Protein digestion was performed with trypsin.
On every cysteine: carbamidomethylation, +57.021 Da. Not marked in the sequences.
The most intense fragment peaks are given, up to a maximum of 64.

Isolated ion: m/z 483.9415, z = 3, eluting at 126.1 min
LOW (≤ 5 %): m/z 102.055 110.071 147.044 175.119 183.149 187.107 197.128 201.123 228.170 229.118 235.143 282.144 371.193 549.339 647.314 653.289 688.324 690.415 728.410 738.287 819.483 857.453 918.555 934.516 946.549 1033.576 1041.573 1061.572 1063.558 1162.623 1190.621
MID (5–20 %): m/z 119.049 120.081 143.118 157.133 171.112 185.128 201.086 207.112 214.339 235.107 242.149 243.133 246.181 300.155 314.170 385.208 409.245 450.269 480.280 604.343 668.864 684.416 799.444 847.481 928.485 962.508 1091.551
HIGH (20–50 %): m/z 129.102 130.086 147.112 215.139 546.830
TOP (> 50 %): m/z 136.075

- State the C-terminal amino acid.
  Lysine [K].

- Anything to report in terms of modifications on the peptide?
  No.

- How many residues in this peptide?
  It has 12 residues.

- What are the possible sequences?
  LEDVRFPIAYVK
Probability correct: 0.99

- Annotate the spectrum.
  m/z 102.06: E immonium
m/z 120.08: F immonium
m/z 129.10: y1-18
m/z 130.09: y1-17
m/z 136.08: Y immonium
m/z 147.11: y1
m/z 157.13: IA-28 internal
m/z 185.13: IA internal
m/z 207.11: AY-28 internal
m/z 215.14: a2
m/z 228.17: y2-18
m/z 235.11: AY internal
m/z 243.13: b2
m/z 246.18: y2
m/z 409.25: y3
m/z 480.28: y4
m/z 546.83: y9(2+)
m/z 604.34: y10(2+)
m/z 668.86: y11(2+)
m/z 690.42: y6
m/z 857.45: b7
m/z 1041.57: b9

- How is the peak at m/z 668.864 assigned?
  mz=668.864; ion=y11(2+); description=the last 11 residues (EDVRFPIAYVK), charge 2+

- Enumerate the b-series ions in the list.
  b2, b7 and b9.